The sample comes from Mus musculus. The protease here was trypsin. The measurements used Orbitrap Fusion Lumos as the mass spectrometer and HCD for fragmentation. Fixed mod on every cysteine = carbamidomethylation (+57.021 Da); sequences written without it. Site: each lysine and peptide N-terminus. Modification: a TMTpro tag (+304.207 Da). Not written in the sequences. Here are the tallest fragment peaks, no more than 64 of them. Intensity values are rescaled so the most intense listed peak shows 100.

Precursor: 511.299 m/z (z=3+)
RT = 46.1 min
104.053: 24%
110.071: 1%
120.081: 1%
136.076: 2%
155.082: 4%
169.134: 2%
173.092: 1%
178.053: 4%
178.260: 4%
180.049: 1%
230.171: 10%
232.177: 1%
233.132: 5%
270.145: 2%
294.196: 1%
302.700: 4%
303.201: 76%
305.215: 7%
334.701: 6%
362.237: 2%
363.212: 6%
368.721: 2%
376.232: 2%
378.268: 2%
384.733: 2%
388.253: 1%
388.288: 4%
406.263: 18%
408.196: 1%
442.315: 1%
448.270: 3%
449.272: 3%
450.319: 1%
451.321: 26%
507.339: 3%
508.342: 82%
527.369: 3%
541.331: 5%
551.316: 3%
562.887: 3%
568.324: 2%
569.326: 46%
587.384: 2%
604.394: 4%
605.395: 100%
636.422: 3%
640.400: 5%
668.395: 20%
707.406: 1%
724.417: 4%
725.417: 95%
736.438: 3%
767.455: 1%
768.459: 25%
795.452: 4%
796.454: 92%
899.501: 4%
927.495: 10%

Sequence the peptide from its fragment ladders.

Neutral precursor mass: 1530.875 Da, from m/z 511.299 at charge 3+.

y ladder as read from the C-terminus, with water plus a proton (19.018) as the base:
y1 451.321: +432.303 = K(+304.21)
y2 508.342: +57.021 = G
y3 605.395: +97.053 = P
y4 736.438: +131.043 = M
How far from the last y ion to MH+? 795.44 = unidentified residues

b ladder (N-terminus first), start = proton (1.007):
b1 406.263: +405.256 = T with the terminal +304.21
b2 569.326: +163.063 = Y
b3 668.395: +99.069 = V
b4 725.417: +57.022 = G
b5 796.454: +71.037 = A
b6 927.495: +131.041 = M
The whole peptide (MH+ - H2O) lies 586.38 above the last b ion, matching unidentified residues

This spectrum was matched to TYVGAMPGK, which has a computed mass of 1530.873 Da.

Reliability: very high, 99%
Peak labels:
ion	m/z
imm. M	104.053
imm. Y	136.076
PG internal	155.082
y3++	303.201
intact tag	305.215
y4++	368.721
a1	378.268
b1	406.263
y1	451.321
y2	508.342
a2	541.331
b2-H2O	551.316
b2	569.326
y3-H2O	587.384
y3	605.395
a3	640.400
b3	668.395
b4-H2O	707.406
b4	725.417
y4	736.438
a5	768.459
b5	796.454
a6	899.501
b6	927.495